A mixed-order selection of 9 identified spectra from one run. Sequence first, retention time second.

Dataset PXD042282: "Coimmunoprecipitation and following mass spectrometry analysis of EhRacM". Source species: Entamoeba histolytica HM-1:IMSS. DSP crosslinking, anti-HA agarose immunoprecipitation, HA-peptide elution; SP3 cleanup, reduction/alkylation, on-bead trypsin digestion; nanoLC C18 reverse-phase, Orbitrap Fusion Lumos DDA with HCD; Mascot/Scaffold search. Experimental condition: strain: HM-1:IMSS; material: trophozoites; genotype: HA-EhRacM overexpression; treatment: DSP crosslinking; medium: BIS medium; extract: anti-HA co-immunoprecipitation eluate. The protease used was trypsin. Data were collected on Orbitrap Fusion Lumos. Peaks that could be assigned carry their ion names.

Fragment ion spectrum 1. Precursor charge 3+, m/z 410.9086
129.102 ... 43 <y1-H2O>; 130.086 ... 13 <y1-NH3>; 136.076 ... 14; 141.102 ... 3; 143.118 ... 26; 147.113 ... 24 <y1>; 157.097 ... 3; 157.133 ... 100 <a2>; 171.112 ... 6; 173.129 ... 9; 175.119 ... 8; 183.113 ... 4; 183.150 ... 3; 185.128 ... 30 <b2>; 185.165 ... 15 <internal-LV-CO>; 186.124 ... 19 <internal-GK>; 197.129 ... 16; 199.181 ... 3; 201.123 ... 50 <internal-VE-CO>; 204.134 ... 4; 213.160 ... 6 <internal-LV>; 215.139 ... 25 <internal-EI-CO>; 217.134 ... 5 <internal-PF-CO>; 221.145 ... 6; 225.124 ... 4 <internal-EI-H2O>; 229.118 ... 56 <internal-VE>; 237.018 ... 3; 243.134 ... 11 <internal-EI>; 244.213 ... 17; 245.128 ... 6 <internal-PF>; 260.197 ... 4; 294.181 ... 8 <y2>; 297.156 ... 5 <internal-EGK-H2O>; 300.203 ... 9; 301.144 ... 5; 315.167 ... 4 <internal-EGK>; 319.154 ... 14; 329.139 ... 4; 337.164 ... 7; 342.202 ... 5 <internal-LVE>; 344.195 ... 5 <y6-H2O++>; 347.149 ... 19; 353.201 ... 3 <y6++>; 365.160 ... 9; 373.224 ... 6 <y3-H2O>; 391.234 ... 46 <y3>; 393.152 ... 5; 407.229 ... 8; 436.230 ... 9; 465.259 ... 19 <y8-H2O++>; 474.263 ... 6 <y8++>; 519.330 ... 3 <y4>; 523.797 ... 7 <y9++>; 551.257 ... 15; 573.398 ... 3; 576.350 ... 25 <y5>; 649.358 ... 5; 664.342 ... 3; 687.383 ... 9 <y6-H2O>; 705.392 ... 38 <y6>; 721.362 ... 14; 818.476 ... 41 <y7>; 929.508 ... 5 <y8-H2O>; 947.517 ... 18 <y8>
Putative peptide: ALVEIEGKPFK
Assignment confidence: almost certain
Alternative assignments: none
Recorded at 52.3 min

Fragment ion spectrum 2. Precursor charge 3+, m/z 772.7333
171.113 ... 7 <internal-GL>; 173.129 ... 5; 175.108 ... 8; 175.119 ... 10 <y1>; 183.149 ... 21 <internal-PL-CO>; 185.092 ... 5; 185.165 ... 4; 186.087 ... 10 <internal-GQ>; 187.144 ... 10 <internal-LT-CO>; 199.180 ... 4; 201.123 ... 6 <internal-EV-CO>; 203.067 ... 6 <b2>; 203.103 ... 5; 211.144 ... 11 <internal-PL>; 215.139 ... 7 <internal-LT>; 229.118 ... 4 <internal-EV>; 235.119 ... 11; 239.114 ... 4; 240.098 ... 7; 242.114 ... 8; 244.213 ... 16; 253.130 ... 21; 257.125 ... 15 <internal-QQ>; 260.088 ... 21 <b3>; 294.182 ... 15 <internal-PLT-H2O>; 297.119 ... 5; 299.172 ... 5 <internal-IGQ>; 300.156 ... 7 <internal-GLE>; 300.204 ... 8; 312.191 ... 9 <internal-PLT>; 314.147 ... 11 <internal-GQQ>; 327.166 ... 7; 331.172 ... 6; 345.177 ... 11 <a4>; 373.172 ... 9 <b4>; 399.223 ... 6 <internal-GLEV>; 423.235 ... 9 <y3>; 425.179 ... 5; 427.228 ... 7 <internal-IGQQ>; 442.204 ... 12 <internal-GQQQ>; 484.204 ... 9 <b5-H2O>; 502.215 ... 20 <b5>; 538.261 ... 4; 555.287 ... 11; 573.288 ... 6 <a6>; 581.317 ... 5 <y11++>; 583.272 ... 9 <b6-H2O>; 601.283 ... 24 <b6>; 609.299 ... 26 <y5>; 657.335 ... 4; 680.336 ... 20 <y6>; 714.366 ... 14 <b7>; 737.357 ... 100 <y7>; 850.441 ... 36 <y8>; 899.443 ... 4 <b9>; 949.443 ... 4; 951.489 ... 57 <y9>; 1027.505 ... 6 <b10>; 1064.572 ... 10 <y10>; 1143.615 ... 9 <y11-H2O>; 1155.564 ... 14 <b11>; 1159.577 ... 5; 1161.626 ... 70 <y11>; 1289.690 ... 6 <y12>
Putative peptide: SDGLEVIGQQQPLTLGAGEFTR
Assignment confidence: almost certain
Alternative assignments: none
Recorded at 74.2 min

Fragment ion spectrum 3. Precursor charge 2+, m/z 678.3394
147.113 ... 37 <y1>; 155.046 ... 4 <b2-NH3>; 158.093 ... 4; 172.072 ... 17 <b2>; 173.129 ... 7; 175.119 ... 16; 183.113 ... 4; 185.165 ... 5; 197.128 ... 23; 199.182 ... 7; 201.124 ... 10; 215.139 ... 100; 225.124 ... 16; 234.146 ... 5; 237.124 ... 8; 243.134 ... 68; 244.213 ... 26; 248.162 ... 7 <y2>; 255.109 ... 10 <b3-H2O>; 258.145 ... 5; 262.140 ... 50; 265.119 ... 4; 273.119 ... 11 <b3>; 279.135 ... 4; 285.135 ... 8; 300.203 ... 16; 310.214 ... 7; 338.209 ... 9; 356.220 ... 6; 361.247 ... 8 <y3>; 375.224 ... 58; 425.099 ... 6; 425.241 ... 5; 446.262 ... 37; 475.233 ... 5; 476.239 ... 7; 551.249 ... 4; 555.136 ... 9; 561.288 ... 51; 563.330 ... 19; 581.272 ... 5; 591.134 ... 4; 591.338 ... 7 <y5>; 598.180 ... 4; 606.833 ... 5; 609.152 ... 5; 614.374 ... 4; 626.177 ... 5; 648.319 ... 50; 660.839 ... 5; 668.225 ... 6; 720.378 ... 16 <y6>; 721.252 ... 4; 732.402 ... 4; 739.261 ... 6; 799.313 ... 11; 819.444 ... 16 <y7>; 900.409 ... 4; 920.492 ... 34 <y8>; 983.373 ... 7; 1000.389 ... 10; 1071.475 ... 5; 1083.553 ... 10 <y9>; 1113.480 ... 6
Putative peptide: GNTYTVETELTK
Assignment confidence: almost certain
Alternative assignments: none
Recorded at 49.0 min

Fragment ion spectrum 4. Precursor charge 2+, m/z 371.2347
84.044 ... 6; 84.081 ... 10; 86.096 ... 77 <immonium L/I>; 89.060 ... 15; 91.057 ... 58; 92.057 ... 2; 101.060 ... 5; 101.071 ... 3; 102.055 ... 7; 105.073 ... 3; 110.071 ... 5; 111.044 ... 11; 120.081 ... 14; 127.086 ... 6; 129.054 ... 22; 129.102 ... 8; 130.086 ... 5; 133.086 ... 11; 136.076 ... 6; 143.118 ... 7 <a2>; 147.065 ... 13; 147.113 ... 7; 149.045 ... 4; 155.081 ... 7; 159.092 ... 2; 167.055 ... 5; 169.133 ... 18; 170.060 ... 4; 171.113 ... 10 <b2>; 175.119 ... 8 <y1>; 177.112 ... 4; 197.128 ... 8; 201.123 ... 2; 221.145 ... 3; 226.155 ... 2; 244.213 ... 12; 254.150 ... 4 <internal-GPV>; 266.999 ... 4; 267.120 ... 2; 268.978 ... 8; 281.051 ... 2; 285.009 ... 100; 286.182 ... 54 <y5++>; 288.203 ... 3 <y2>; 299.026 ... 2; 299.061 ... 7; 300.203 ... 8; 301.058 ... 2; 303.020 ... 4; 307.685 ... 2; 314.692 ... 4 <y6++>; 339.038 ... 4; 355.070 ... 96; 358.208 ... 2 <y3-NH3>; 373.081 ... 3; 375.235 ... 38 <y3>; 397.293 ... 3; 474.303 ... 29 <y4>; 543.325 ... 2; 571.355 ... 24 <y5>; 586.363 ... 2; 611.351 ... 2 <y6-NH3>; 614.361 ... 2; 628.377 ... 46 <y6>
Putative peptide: LGPVSLR
Assignment confidence: almost certain
Alternative assignments: none
Recorded at 46.1 min

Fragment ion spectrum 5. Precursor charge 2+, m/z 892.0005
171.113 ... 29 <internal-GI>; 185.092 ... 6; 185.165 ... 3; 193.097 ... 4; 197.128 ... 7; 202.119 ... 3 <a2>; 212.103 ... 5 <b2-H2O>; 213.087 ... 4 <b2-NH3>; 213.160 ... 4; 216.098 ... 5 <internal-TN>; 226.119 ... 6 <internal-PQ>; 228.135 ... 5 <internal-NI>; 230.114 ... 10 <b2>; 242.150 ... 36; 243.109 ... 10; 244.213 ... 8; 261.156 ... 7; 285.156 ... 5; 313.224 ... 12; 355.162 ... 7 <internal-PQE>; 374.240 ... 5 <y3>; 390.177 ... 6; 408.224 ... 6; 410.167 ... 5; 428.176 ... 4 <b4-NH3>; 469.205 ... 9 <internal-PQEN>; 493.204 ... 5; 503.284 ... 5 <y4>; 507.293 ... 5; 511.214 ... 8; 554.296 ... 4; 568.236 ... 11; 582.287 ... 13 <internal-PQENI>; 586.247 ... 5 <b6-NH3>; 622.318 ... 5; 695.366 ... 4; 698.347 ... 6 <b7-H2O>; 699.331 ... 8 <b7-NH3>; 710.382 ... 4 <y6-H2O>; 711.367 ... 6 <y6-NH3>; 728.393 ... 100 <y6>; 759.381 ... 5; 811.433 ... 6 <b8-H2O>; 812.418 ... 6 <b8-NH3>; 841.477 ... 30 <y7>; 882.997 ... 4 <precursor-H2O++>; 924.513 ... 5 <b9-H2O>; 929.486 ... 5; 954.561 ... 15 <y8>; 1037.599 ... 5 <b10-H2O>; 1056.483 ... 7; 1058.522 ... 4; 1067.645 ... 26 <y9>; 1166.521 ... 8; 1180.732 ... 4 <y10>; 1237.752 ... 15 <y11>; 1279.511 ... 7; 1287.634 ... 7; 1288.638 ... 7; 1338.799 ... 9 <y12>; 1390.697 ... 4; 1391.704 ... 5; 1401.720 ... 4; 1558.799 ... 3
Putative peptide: QTNTTGILIIPQENIK
Assignment confidence: almost certain
Alternative assignments: none
Recorded at 67.2 min

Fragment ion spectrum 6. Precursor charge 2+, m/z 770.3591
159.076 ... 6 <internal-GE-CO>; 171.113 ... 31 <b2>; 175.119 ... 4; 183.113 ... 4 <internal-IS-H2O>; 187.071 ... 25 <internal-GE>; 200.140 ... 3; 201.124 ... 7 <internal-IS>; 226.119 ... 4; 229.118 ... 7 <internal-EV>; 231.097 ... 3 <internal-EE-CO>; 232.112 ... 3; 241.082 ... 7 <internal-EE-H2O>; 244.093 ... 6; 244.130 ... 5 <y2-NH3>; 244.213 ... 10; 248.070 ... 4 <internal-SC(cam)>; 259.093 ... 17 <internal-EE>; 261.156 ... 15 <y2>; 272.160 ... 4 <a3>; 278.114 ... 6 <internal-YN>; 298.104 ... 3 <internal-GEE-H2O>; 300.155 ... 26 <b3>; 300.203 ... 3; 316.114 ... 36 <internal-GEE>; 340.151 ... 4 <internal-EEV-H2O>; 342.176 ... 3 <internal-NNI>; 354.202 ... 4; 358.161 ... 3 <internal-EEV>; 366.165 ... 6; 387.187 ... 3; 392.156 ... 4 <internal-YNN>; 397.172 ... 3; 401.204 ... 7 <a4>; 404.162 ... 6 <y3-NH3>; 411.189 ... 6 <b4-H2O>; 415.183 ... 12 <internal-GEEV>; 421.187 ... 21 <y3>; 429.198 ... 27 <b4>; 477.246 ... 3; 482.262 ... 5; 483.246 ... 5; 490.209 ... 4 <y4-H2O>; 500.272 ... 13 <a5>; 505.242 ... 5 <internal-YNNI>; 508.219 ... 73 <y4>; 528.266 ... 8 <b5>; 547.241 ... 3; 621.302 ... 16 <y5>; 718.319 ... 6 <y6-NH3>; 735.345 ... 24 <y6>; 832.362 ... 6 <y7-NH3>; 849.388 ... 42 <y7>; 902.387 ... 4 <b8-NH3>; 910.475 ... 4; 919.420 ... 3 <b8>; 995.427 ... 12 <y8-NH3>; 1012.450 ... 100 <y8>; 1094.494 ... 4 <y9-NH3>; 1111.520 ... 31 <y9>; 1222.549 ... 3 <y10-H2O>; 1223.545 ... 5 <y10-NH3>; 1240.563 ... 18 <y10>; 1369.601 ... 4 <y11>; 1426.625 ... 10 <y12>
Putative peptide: LGEEVYNNISC(cam)NK
Assignment confidence: almost certain
Alternative assignments: none
Recorded at 47.4 min

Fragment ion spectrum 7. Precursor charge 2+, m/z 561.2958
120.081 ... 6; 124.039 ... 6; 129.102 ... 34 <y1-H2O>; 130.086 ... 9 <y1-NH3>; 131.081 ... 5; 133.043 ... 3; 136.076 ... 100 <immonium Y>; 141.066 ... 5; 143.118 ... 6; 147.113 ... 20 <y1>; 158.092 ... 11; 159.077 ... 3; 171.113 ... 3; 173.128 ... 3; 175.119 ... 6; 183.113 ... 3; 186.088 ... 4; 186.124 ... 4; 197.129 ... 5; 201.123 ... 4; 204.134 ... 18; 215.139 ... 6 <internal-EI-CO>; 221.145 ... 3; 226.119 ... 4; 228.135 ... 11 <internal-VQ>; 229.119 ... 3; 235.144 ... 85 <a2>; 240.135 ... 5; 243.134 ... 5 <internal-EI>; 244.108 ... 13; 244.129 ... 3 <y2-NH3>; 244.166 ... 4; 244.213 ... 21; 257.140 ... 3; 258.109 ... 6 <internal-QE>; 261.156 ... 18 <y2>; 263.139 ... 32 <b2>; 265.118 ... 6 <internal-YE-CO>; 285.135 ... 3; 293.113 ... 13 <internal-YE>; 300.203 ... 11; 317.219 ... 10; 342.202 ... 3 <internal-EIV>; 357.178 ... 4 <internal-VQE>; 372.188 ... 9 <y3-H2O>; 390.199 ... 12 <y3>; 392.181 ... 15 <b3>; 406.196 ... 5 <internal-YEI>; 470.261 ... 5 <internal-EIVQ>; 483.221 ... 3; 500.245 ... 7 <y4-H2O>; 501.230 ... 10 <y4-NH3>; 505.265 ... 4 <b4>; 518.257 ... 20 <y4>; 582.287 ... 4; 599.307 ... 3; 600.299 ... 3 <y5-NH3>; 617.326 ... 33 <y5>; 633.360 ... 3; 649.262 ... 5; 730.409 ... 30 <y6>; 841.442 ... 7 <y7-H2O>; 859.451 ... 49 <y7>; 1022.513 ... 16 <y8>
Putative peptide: VYEIVQENK
Assignment confidence: almost certain
Alternative assignments: none
Recorded at 40.1 min

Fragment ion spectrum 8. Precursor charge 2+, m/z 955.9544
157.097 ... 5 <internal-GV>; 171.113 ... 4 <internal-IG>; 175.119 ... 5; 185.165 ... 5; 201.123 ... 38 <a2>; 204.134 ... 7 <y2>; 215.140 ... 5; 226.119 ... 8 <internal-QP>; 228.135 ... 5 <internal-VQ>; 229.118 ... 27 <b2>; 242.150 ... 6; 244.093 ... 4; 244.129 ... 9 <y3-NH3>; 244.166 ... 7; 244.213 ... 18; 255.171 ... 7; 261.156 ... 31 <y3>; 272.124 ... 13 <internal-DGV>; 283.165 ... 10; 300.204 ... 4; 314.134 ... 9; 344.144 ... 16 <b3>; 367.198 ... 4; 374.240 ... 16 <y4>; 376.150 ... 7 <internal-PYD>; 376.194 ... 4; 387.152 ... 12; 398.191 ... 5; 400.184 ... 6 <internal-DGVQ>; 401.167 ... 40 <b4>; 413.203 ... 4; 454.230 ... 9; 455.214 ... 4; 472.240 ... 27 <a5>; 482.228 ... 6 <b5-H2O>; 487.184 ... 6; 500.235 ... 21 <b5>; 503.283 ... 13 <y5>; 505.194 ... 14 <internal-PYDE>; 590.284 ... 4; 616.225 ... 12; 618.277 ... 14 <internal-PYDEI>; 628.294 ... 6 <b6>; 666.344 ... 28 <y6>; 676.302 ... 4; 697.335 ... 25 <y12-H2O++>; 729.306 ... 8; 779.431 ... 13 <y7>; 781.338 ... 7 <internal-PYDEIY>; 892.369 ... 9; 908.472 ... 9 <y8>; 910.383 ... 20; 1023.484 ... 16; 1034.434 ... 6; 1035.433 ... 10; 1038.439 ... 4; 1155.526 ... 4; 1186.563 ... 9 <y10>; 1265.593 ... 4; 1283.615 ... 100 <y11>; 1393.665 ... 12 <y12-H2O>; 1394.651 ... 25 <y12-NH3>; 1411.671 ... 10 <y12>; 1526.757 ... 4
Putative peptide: DLDGVQPYDEIYEIGGK
Assignment confidence: almost certain
Alternative assignments: none
Recorded at 72.5 min

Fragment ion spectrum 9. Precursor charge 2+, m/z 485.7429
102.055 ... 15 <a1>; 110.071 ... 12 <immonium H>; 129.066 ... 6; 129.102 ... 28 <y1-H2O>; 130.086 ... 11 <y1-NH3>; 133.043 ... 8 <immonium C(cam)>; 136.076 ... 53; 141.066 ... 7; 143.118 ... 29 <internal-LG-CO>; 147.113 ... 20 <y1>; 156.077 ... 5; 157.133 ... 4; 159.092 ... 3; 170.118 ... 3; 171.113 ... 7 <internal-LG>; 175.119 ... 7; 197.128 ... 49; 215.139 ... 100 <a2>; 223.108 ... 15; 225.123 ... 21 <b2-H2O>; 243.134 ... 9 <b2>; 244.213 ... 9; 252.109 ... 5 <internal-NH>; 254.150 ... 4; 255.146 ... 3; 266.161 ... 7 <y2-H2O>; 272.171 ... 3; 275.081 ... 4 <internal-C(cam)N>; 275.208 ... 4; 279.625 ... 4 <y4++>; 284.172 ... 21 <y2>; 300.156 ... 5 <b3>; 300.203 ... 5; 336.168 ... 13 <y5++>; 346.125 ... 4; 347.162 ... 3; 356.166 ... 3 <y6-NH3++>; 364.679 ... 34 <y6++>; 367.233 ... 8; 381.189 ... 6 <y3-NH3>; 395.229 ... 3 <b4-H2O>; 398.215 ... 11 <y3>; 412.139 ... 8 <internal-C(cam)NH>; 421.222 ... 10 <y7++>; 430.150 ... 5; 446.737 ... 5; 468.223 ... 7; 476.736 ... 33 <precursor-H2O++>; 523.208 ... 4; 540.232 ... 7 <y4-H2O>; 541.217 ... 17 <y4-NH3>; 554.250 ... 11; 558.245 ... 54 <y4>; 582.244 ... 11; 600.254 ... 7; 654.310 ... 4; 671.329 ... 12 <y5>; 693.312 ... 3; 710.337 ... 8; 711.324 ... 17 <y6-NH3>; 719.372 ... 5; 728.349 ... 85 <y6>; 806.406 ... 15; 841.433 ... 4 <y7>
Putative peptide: ELGLC(cam)NHK
Assignment confidence: almost certain
Alternative assignments: none
Recorded at 27.6 min